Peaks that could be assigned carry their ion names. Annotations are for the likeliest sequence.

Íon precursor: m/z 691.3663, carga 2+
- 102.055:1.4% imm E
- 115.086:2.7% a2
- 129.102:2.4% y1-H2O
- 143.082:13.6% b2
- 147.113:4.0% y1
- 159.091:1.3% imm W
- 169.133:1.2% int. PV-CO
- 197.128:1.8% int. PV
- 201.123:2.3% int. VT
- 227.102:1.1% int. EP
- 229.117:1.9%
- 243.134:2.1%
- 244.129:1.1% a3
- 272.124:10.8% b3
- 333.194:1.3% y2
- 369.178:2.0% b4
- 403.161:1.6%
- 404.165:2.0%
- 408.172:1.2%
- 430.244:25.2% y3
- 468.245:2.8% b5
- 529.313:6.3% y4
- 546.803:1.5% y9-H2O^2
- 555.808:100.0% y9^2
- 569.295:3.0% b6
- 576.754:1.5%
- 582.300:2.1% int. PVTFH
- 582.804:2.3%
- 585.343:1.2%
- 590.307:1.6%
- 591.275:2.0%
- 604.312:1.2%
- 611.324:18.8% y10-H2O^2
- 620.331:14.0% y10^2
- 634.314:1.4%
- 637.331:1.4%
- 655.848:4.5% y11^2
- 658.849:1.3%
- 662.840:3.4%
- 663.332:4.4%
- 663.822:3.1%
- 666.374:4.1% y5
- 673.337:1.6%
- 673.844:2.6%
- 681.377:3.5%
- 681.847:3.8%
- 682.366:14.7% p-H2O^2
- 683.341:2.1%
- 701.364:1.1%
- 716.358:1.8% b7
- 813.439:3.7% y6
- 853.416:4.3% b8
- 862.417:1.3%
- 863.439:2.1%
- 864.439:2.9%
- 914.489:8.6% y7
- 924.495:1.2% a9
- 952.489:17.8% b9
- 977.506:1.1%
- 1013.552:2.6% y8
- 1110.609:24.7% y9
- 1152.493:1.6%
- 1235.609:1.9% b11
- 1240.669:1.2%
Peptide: AAEPVTFHVPWK
Confidence in the match: 0.99
Next best: none
Theoretical neutral mass: 1380.7190 Da
Bonds covered: 11 of 11
Order not shown by the fragments: none

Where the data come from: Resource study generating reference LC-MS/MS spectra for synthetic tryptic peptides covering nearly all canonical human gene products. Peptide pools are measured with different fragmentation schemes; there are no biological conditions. Recorded for this sample: run type: standard. Fragmented by HCD. No biological sample was used; the peptides were synthesised.